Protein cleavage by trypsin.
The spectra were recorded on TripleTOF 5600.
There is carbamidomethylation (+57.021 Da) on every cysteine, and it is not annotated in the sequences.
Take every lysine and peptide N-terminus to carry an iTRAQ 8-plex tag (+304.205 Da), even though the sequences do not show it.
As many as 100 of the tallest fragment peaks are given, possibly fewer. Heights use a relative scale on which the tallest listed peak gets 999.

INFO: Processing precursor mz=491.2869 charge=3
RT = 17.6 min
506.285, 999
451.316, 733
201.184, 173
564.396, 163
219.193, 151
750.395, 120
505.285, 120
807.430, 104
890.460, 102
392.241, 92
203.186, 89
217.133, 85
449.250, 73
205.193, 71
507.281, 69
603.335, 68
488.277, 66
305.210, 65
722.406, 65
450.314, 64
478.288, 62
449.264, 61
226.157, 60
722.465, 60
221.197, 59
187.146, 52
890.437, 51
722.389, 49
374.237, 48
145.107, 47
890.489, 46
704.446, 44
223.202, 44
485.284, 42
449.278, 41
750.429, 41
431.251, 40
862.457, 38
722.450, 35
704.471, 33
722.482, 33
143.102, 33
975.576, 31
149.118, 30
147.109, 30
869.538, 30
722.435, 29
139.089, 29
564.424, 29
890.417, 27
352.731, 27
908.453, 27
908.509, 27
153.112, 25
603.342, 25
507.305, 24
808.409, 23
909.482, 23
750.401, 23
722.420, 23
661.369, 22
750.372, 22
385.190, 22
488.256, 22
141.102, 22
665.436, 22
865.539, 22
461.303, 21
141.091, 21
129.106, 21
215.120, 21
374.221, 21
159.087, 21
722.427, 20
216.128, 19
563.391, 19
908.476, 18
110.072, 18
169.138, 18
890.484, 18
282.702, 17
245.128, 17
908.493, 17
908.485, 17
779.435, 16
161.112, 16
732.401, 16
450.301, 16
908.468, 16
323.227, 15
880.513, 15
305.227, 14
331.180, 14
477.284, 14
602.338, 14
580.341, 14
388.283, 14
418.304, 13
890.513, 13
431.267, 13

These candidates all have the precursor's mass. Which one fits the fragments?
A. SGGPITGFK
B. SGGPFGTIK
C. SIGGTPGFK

The answer is B. The b and y ions that match come to 6 for A, 12 for B and 2 for C.

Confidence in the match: 0.99
Matched peaks: y1 (451.316), y2 (564.396), y2 2+ (282.702), y4 (722.465), y5 (869.538), b1 (392.241), b2 (449.264), b3 (506.285), b4 (603.342), b5 (750.401), b6 (807.430), b7 (908.476), y4-H2O (704.471), y4-H2O 2+ (352.731), b2-H2O (431.251), b3-H2O (488.277), b5-H2O (732.401), b7-H2O (890.460), a3 (478.288), a5 (722.406), a6 (779.435), precursor-H2O 3+ (485.284), int PF-CO (217.133), int PF (245.128), tag ion (305.210)